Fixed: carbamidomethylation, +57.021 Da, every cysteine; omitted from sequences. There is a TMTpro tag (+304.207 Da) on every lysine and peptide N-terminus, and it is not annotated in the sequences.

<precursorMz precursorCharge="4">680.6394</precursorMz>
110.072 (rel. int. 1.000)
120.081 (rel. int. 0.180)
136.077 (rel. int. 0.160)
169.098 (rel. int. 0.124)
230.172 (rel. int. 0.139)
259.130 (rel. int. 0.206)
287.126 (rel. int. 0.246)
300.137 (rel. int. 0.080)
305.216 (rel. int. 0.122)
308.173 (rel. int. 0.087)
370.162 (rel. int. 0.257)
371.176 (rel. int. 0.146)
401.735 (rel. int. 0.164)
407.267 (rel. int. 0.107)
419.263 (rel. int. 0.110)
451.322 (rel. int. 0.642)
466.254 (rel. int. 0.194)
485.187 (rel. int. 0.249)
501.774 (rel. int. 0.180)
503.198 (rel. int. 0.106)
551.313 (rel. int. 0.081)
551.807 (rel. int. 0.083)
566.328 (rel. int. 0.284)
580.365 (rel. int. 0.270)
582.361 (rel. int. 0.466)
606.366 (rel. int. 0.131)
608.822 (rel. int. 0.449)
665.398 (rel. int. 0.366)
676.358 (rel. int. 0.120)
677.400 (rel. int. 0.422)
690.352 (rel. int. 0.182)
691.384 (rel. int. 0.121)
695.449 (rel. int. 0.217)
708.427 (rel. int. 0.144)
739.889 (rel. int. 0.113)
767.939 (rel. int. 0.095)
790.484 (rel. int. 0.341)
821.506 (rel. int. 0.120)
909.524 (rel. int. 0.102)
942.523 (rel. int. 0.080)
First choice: NFVHEAVDYVIGHLIQEK, probability 0.90
Modified residues: only the fixed ones | Elemental formula: C113[13C]14H197N27[15N]4O34 | Intensity explained: 56% | Backbone bonds with an ion: 14 of 17 | Neutral mass: 2718.528 Da
Ion assignments: 451.322 -> y1 | 580.365 -> y2 | 708.427 -> y3 | 821.506 -> y4 | 419.263 -> b1 | 566.328 -> b2 | 665.398 -> b3 | 401.735 -> b4++ | 466.254 -> b5++ | 501.774 -> b6++ | 551.313 -> b7++ | 608.822 -> b8++ | 690.352 -> b9++ | 739.889 -> b10++ | 308.173 -> int IGH | 110.072 -> imm H | 120.081 -> imm F | 136.077 -> imm Y | 305.216 -> tag ion

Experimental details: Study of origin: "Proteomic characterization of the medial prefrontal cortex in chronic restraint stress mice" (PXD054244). This one is from Mus musculus. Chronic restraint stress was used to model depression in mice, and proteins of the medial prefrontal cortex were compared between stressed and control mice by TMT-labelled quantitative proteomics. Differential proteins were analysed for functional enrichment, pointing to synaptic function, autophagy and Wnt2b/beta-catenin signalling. The proteins were cleaved with trypsin. The measurements were made on Orbitrap Fusion Lumos.